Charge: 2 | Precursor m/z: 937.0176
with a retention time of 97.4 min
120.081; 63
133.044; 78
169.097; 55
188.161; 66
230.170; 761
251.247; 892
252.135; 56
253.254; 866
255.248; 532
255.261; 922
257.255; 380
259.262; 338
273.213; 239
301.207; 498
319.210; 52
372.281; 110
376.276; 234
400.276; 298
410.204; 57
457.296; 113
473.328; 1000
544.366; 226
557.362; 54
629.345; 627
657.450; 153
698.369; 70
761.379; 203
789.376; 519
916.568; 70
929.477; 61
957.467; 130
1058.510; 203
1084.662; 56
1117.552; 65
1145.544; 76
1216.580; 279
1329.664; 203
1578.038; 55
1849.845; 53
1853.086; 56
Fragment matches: Imm-C(cam) at 133.04, internal PA at 169.10, tag ion at 230.17, a1 at 273.21, b1 at 301.21, a2 at 372.28, y1 at 376.28, b2 at 400.28, b3 at 457.30, y2 at 473.33, y3 at 544.37, b5 at 629.35, y4 at 657.45, a6 at 761.38, b6 at 789.38, y7 at 916.57, a8 at 929.48, b8 at 957.47, b9 at 1058.51, y9 at 1084.66, a10 at 1117.55, b10 at 1145.54, b11 at 1216.58, b12 at 1329.66
Candidates, best first:
1. [TMT6plex]-AVGGDC[Carbamidomethyl]PATSALAPK[TMT6plex]	99%
Mods: a TMT 6/10/11-plex tag on the N-terminus, carbamidomethylation on C6 and a TMT 6/10/11-plex tag on K15
Chemical formula: C75[13C]8H139N19[15N]2O25S
Bonds covered: 12 of 14
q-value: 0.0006

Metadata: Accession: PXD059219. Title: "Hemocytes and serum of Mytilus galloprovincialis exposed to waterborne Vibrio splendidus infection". organism=Mytilus galloprovincialis. Enzyme used for proteolysis: trypsin. The instrument was LTQ Orbitrap Elite.